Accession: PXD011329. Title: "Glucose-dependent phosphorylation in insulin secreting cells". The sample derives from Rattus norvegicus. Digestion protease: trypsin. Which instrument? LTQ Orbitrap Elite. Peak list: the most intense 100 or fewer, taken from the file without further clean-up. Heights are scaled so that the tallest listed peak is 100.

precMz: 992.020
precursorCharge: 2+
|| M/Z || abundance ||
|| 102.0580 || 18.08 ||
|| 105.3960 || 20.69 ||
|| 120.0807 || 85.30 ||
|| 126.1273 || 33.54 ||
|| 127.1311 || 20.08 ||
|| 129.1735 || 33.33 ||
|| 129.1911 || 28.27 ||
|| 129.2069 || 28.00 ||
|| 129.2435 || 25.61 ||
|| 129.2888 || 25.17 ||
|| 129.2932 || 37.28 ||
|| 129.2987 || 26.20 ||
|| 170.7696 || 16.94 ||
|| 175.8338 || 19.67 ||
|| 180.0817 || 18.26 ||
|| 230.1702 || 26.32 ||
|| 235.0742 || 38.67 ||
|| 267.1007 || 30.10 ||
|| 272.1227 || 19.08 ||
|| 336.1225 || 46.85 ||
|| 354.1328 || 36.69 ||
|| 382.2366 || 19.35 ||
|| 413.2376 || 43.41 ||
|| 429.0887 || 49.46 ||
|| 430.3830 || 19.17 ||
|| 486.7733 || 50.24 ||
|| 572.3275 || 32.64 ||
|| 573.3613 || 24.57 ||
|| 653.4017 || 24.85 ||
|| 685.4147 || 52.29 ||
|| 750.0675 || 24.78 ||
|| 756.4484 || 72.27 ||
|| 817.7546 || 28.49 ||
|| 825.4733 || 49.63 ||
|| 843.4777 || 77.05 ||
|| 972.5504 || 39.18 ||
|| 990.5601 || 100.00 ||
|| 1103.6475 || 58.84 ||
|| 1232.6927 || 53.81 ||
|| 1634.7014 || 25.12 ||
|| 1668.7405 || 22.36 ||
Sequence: (tmt)-DINLASFIEQVAVSM(ox)T [very strong, 99%]
Elemental formula: C84[13C]4H144N19[15N]O29S; Protein: Pterin-4-alpha-carbinolamine dehydratase (Pcbd1, P61459); Protein positions: 89-104; Species: Rattus norvegicus; Measured neutral mass: 1982.025 Da; Order taken from the database: D1-N3, F7-I8, Q10-V13, M15-T16
Peak labels: 120.0807 immonium F, 843.4777 b6, 756.4484 b5, 1103.6475 b8, 1232.6927 b9, 685.4147 b4, 825.4733 b6-H2O, 336.1225 y3-H2O, 972.5504 b7-H2O, 235.0742 int(SM(ox)), 354.1328 y3, 126.1273 reporter ion, 572.3275 b3, 267.1007 y2, 230.1702 whole tag, 127.1311 reporter ion